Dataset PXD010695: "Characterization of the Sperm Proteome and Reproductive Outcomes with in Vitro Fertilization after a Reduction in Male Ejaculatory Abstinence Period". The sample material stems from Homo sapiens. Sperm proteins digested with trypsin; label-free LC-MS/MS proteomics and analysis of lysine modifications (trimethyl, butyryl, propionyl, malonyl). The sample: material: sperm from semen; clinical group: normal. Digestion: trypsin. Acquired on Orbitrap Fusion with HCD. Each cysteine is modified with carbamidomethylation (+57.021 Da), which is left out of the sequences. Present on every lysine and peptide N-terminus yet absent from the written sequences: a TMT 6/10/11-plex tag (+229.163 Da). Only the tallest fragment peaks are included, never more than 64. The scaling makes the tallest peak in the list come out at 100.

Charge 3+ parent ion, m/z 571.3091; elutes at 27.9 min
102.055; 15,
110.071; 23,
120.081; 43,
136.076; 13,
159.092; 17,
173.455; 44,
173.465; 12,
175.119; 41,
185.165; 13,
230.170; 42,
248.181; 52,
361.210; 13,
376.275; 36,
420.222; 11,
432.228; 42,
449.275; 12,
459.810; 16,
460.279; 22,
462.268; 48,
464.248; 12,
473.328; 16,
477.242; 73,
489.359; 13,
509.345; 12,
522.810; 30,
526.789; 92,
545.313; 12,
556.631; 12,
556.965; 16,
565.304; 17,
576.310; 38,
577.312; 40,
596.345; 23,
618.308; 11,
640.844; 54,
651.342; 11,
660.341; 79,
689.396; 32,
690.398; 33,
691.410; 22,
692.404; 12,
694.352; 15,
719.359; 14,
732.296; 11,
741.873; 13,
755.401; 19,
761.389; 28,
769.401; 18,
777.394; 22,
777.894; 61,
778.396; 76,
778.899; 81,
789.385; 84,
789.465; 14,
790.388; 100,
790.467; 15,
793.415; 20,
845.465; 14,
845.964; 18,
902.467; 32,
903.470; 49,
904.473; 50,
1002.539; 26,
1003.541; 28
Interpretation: not identified
Observed mass: 1710.905 Da